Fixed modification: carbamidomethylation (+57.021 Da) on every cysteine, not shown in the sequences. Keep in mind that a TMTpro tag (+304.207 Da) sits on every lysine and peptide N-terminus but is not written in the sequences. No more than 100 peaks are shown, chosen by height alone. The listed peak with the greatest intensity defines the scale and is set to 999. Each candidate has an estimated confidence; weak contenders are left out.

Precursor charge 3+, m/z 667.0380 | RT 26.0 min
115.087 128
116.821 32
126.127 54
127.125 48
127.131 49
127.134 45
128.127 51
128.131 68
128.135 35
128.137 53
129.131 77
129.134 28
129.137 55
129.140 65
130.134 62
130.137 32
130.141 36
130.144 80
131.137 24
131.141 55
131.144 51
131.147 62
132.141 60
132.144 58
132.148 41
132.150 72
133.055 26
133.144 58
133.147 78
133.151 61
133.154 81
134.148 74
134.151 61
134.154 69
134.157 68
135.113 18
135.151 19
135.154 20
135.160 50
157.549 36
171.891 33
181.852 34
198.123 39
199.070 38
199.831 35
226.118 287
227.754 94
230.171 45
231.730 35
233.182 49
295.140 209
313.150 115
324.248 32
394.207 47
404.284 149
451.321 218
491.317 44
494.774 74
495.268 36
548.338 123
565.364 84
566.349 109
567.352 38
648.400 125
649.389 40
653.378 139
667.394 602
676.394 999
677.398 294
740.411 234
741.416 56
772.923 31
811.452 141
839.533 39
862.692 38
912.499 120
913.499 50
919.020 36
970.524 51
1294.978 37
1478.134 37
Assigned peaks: 126.127: reporter ion, 127.125: reporter ion, 127.131: reporter ion, 127.134: reporter ion, 128.127: reporter ion, 128.131: reporter ion, 128.135: reporter ion, 128.137: reporter ion, 129.131: reporter ion, 129.134: reporter ion, 129.137: reporter ion, 129.140: reporter ion, 130.134: reporter ion, 130.137: reporter ion, 130.141: reporter ion, 130.144: reporter ion, 131.137: reporter ion, 131.141: reporter ion, 131.144: reporter ion, 131.147: reporter ion, 132.141: reporter ion, 132.144: reporter ion, 132.148: reporter ion, 132.150: reporter ion, 133.144: reporter ion, 133.147: reporter ion, 133.151: reporter ion, 133.154: reporter ion, 134.148: reporter ion, 134.151: reporter ion, 134.154: reporter ion, 134.157: reporter ion, 135.151: reporter ion, 135.154: reporter ion, 135.160: reporter ion, 198.123: internal QP-CO, 226.118: internal QP, 295.140: internal PQS-H2O, 313.150: internal PQS, 404.284: b1, 451.321: y1, 491.317: b2, 548.338: b3, 566.349: y2, 567.352: y2 isotope, 648.400: a4, 653.378: y3, 676.394: b4, 677.398: b4 isotope, 740.411: y4, 741.416: y4 isotope, 811.452: y5, 912.499: y6, 913.499: y6 isotope, 970.524: b7-H2O
Possible identities:
1) VSGQPQSVTASSDK	99%
PTMs: only the fixed ones; Chemical formula: C72[13C]14H145N19[15N]4O30; Calculated mass: 1998.0879 Da; Explained intensity: 76%; Source protein: ADP-ribosylation factor GTPase-activating protein 1 (ARFGAP1, Q8N6T3); Species: Homo sapiens; Measured neutral mass: 1998.092 Da

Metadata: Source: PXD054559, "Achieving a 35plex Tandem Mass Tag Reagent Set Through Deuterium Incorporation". Taxon: Homo sapiens. Sample details: material: cells. The proteins were cleaved with trypsin. Frag. method: HCD.